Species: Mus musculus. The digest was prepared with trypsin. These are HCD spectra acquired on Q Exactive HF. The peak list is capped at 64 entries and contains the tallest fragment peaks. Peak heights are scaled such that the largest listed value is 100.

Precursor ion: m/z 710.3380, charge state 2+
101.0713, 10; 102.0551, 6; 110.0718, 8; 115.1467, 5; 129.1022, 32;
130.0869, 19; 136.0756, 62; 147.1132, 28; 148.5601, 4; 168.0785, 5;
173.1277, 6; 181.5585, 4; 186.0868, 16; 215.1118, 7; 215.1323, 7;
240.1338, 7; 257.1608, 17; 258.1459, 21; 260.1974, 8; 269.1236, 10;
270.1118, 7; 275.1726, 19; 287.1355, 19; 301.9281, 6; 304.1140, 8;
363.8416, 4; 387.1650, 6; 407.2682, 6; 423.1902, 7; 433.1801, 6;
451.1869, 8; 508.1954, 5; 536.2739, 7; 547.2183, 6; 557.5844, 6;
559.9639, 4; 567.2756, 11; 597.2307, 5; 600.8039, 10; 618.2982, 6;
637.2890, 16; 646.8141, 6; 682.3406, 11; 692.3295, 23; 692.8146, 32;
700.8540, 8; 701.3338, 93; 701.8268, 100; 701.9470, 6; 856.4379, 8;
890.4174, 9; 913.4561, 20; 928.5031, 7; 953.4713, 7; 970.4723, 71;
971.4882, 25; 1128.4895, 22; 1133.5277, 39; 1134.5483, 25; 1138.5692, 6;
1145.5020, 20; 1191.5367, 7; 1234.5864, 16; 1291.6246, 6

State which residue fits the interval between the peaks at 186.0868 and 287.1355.
With a residue mass of 101.0477, threonine (T) matches the gap of 101.0487.

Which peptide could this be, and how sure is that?
QGTYGGYFRDQK - 0.99

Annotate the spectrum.
701.83 prec-NH3^2+ | 701.33 prec-H2O^2+ | 970.47 y8 | 136.08 immonium Y | 1133.53 y9 | 129.10 y1-H2O | 147.11 y1 | 1128.49 b10-NH3 | 258.15 y2-NH3 | 913.46 y7 | 1145.50 b10 | 287.14 b3 | 130.09 y1-NH3 | 275.17 y2 | 257.16 y2-H2O | 186.09 b2 | 1234.59 y10 | 637.29 b11^2+ | 567.28 y9^2+ | 101.07 a1 | 269.12 b3-H2O | 856.44 y6 | 270.11 b3-NH3 | 547.22 b6-NH3 | 1291.62 y11 | 433.18 b4-NH3 | 168.08 b2-H2O